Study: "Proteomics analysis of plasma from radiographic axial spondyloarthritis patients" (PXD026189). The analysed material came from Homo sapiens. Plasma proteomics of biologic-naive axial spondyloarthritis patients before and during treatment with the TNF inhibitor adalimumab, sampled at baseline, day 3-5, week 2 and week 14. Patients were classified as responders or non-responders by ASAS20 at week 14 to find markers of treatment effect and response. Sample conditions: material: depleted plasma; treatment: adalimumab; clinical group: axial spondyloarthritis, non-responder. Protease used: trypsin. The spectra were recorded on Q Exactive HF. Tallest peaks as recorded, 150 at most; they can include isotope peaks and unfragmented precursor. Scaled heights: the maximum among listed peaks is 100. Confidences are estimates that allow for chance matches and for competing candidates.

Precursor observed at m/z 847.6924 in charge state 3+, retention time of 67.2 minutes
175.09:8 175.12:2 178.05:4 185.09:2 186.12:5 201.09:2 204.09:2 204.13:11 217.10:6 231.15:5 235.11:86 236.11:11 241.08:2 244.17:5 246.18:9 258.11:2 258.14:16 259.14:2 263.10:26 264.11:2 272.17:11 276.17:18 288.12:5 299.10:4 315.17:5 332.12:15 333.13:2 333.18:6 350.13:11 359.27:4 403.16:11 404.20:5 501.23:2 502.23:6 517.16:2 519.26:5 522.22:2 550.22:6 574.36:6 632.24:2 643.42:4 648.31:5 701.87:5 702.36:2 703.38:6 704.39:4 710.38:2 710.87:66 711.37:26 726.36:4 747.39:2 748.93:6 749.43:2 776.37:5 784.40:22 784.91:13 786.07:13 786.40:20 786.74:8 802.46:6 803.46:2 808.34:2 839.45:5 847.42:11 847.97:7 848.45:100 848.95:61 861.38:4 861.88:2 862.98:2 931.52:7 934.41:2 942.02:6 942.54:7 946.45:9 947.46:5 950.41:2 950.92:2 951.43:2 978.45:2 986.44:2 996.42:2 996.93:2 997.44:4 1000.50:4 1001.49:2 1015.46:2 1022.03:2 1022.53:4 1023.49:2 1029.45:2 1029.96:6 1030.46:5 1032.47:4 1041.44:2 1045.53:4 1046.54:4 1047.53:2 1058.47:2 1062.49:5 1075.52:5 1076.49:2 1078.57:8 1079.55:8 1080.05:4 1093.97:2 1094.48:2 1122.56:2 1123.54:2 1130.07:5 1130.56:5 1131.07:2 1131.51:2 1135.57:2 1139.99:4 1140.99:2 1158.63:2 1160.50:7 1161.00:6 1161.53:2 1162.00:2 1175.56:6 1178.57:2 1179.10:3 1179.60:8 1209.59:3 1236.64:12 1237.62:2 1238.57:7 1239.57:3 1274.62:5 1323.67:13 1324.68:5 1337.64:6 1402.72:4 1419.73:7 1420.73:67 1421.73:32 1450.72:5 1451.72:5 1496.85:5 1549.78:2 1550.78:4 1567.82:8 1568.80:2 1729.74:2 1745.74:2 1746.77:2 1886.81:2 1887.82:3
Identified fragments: no assignments
Proposed peptide: unassigned
Neutral mass: 2540.055 Da